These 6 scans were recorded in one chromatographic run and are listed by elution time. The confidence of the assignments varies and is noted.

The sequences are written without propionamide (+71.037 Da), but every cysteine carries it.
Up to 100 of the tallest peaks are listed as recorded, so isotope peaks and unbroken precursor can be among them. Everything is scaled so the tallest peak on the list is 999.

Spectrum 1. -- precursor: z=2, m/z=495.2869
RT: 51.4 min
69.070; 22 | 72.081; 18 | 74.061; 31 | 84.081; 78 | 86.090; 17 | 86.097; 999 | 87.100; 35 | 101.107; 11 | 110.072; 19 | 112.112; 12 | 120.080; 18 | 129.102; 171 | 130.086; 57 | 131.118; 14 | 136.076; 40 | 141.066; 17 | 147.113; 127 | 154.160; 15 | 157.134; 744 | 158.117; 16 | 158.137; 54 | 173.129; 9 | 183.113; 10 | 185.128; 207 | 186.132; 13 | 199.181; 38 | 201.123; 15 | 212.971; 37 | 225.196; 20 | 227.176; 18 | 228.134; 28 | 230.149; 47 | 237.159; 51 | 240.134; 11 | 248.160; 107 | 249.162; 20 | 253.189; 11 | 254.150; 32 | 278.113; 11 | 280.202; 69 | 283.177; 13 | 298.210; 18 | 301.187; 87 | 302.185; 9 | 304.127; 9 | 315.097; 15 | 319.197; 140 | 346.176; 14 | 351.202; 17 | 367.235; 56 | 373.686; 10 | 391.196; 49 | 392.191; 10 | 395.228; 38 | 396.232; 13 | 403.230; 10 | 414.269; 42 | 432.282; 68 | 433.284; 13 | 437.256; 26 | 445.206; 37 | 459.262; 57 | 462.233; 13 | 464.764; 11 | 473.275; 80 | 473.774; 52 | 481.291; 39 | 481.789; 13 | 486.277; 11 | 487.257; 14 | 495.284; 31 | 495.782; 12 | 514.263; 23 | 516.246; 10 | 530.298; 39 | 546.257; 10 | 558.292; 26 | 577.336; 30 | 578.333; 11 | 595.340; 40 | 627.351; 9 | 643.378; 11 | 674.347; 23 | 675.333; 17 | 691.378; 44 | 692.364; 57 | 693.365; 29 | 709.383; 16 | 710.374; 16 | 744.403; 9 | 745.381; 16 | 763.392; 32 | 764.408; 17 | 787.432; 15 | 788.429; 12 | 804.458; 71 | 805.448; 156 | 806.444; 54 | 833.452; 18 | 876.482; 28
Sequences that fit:
- AILN[Ammonia-loss]YIATK (prob. 75%)
- anything else (prob. 25%)
Peak assignments: T immonium = 74.061, K-NH3 immonium = 84.081, L/I immonium = 86.097, L/I immonium 13C = 87.100, K immonium = 101.107, y1-H2O = 129.102, y1-NH3 = 130.086, Y immonium = 136.076, y1 = 147.113, a2 = 157.134, a2 13C = 158.137, b2 = 185.128, b2 13C = 186.132, int IL-CO = 199.181, int IL = 227.176, y2-H2O = 230.149, y2 = 248.160, y2 13C = 249.162, b3-H2O = 280.202, b3 = 298.210, y3-H2O = 301.187, y3 = 319.197, a4 = 367.235, b4 = 395.228, b4 13C = 396.232, y7 2+ = 403.230, y4-H2O = 414.269, y4 = 432.282, y4 13C = 433.284, int N[Ammonia-loss]YIA = 445.206, p-H2O 2+ = 486.277, int ILN[Ammonia-loss]Y = 487.257, p 2+ = 495.284, p 2+ 13C = 495.782, a5 = 530.298, b5 = 558.292, y5-H2O = 577.336, y5 = 595.340, y6-H2O = 674.347, y6-NH3 = 675.333, y6 = 692.364, y6 13C = 693.365, y7-H2O = 787.432, y7-H2O 13C = 788.429, y7 = 805.448

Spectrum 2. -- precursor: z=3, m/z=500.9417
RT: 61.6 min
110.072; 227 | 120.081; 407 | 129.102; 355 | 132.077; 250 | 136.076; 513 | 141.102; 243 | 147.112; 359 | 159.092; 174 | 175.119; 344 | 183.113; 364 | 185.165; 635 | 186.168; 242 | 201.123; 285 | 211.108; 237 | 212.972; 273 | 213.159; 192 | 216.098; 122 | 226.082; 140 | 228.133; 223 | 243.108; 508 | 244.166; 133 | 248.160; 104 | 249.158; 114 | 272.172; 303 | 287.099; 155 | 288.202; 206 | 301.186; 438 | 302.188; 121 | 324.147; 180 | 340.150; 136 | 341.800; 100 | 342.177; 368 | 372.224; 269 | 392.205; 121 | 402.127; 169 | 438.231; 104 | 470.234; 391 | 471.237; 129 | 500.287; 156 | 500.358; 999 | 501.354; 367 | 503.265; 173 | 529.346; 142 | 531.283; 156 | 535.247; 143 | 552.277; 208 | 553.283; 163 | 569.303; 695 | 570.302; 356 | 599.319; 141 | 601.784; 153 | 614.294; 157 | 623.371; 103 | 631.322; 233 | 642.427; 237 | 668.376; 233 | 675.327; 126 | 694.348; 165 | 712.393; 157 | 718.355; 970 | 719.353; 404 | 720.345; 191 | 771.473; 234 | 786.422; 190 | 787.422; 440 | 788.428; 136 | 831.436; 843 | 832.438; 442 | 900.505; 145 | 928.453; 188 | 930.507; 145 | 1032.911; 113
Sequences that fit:
- NQVQVVLSQMAGPK with an M+2 precursor (prob. 99%)
Elemental formula: C64H111N19O20S; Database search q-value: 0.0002; Protein: RUS family member 1 (RUSF1, G3N1G1); Order not fixed by the main ion series: N1-Q2
Peak assignments: y1-H2O = 129.102, y1 = 147.112, b2-NH3 = 226.082, b2 = 243.108, y2 = 244.166, y3 = 301.186, y3 13C = 302.188, b3 = 342.177, y4 = 372.224, b4 = 470.234, b4 13C = 471.237, y5 = 503.265, b5-NH3 = 552.277, b5-NH3 13C = 553.283, b5 = 569.303, b5 13C = 570.302, y6-NH3 = 614.294, y6 = 631.322, b6 = 668.376, y7 = 718.355, y7 13C = 719.353, y8 = 831.436, y8 13C = 832.438, y9 = 930.507

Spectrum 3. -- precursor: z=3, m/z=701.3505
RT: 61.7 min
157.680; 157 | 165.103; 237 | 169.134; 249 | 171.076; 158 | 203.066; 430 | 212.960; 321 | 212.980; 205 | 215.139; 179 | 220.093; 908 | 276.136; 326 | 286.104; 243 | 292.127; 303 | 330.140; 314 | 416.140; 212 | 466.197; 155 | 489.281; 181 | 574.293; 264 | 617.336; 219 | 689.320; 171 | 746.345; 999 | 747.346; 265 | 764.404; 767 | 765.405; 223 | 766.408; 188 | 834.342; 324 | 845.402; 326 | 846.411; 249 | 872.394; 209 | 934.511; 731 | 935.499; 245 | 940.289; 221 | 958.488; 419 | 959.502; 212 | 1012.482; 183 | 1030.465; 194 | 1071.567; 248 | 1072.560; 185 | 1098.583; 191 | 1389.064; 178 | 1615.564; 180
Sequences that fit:
- QPLSSM[Oxidation]CPVIIVGDDGQVR with an M+1 precursor (prob. 85%)
- anything else (prob. 15%)
Elemental formula: C88H149N25O30S2; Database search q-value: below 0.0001; Protein: Glutathione hydrolase (GGT1, G3N2D8); Order not fixed by the main ion series: Q1-C7, P8-V9, D15-R19
Peak assignments: int DDGQ = 416.140, y5 = 574.293, y6 = 689.320, y7 = 746.345, y7 13C = 747.346, b7 = 834.342, y8 = 845.402, y8 13C = 846.411, y9 = 958.488, b9 = 1030.465, y10 = 1071.567

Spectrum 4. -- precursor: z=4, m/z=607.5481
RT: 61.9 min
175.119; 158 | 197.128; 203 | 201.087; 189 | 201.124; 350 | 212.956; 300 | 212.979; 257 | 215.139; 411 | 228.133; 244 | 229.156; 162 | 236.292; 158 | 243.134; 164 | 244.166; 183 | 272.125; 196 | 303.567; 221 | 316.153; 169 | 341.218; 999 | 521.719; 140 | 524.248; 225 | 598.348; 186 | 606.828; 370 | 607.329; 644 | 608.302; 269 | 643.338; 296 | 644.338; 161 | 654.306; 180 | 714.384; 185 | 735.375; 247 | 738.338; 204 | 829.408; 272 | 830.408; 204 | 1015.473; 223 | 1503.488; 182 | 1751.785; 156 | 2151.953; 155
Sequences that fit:
- EVAEAATVVAAAEAGAGEDASSQPPK with an M+1 precursor (prob. 60%)
- anything else (prob. 40%)
Peak assignments: a2 = 201.124, y2 = 244.166, int AEA = 272.125, y3 = 341.218, y6 = 643.338, y6 13C = 644.338, b7-H2O = 654.306, y7 = 714.384, y8 = 829.408, y8 13C = 830.408, y10 = 1015.473

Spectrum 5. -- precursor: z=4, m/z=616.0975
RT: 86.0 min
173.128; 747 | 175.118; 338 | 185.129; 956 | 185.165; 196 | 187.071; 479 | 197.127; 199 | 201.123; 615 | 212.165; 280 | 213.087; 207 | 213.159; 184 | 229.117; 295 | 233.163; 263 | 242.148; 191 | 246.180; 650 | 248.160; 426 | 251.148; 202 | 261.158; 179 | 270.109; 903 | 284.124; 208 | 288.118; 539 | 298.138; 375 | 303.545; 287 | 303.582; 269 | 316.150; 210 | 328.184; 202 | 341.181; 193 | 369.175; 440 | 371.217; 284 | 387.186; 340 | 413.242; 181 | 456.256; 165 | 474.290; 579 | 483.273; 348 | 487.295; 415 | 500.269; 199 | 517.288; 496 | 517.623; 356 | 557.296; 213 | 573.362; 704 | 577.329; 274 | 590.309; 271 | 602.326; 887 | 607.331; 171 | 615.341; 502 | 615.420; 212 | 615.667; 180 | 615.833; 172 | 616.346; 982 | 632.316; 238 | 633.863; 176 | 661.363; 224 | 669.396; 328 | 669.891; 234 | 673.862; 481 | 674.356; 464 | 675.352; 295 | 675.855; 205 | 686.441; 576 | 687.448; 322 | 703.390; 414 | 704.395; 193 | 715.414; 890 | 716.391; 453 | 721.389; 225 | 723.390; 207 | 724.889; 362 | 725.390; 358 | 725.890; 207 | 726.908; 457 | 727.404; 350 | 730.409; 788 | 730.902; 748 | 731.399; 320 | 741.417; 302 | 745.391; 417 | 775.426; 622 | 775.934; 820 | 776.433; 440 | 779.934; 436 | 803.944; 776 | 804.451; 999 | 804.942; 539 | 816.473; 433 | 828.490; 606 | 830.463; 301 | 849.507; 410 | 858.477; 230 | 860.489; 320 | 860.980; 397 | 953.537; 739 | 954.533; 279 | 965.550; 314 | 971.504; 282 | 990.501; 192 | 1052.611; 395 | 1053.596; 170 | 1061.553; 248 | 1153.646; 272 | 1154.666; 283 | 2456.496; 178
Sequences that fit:
- ALLDSLQLGPDALTVHLINEVTK with an M+1 precursor (prob. 99%)
Elemental formula: C110H186N28O35; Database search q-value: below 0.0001; Protein: Neutral alpha-glucosidase AB (GANAB, F1N6Y1); Order not fixed by the main ion series: A1-L2, L3-D4, L6-Q7, N19-V21, T22-K23
Peak assignments: b2 = 185.129, y2 = 248.160, int GPD = 270.109, int PDA = 284.124, int LDS-H2O = 298.138, int LDS = 316.150, b4 = 413.242, b5 = 500.269, y14 3+ = 517.288, y14 3+ 13C = 517.623, y10 2+ = 577.329, y5 = 590.309, y11 2+ = 633.863, y12 2+ = 669.396, y6 = 703.390, y6 13C = 704.395, b7-H2O = 723.390, y13 2+ = 726.908, y13 2+ 13C = 727.404, b7 = 741.417, y14 2+ = 775.426, y14 2+ 13C = 775.934, y14 2+ 13C2 = 776.433, y15 2+ = 803.944, y15 2+ 13C = 804.451, y7 = 816.473, y16 2+ = 860.489, y8 = 953.537, y8 13C = 954.533, y9 = 1052.611, y10 = 1153.646

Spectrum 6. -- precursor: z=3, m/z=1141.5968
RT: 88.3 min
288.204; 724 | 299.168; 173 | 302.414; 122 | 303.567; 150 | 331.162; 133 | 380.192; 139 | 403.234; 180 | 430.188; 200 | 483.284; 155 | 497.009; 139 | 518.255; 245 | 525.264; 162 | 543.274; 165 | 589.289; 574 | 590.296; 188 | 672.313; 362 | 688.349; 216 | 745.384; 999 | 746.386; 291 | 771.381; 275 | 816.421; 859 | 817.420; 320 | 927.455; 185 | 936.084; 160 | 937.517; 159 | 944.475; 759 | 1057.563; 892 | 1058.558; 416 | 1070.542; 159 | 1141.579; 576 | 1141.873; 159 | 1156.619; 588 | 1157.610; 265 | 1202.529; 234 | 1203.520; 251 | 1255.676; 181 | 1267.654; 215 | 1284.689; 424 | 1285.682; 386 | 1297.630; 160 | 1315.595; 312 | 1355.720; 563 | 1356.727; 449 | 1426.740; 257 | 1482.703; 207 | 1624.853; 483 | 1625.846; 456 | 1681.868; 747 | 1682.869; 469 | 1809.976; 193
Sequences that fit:
- GSDVALEVMDNALLALQGPTAAQVLQAGVADDLR with an M+1 precursor (prob. 98%)
Elemental formula: C146H245N41O51S; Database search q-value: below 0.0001; Protein: Aminomethyltransferase, mitochondrial (AMT, P25285); Order not fixed by the main ion series: G1-A5, M9-A12, L14-L16, P19-T20, L33-R34
Peak assignments: y2 = 288.204, int NAL = 299.168, y3 = 403.234, b5 = 430.188, y4 = 518.255, b6-H2O = 525.264, b6 = 543.274, y5 = 589.289, y5 13C = 590.296, b7 = 672.313, y6 = 688.349, y7 = 745.384, y7 13C = 746.386, b8 = 771.381, y8 = 816.421, y8 13C = 817.420, y9-NH3 = 927.455, y9 = 944.475, y10 = 1057.563, y10 13C = 1058.558, y11 = 1156.619, b12 = 1202.529, y12-NH3 = 1267.654, y12 = 1284.689, y12 13C = 1285.682, b13-H2O = 1297.630, b13 = 1315.595, y13 = 1355.720, y13 13C = 1356.727, y14 = 1426.740, b15-NH3 = 1482.703, y16 = 1624.853, y16 13C = 1625.846, y17 = 1681.868, y17 13C = 1682.869, y18 = 1809.976

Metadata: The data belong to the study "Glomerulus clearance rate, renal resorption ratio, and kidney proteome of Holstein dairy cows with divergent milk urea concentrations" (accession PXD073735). Organism(s): Bos taurus. The sample: strain: German Holstein; material: kidney cortex and medulla; medium: total mixed ration, 15% crude protein. Proteins were cut into peptides with trypsin. Spectrometer: Q Exactive HF.